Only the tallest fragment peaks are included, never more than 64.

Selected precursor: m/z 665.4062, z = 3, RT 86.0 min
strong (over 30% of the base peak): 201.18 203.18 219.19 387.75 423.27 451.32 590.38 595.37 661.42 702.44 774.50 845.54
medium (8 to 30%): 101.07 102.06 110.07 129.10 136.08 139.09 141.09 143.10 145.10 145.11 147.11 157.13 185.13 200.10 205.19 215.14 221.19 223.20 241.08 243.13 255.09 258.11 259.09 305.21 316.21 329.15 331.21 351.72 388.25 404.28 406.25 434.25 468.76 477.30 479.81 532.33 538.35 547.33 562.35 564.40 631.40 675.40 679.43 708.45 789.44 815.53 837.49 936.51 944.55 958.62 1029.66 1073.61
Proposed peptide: [+304.2054]-TALALAIAQELGSK[+304.2054]
Probability correct: 0.99
Other contenders: none
Elemental formula: C75[13C]14H156N22[15N]2O26 | Precursor mass error: -3.3 ppm | Bonds covered: 12 of 13 | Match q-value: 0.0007 | Neutral mass: 1993.197 Da | Residues the ladder does not order: T1-A2
Ions assigned: 101.07 -> Q immonium; 102.06 -> E immonium; 305.21 -> whole tag; 329.15 -> internal AQE; 451.32 -> y1; 477.30 -> b2; 538.35 -> y2; 590.38 -> b3; 595.37 -> y3; 661.42 -> b4; 708.45 -> y4; 774.50 -> b5; 837.49 -> y5; 845.54 -> b6; 958.62 -> b7; 1029.66 -> b8

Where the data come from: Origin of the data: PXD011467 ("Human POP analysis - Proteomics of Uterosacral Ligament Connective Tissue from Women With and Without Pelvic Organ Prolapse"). The specimen is from Homo sapiens. Sample conditions: material: uterosacral ligament connective tissue. For digestion, trypsin was used. Recorded on Q Exactive.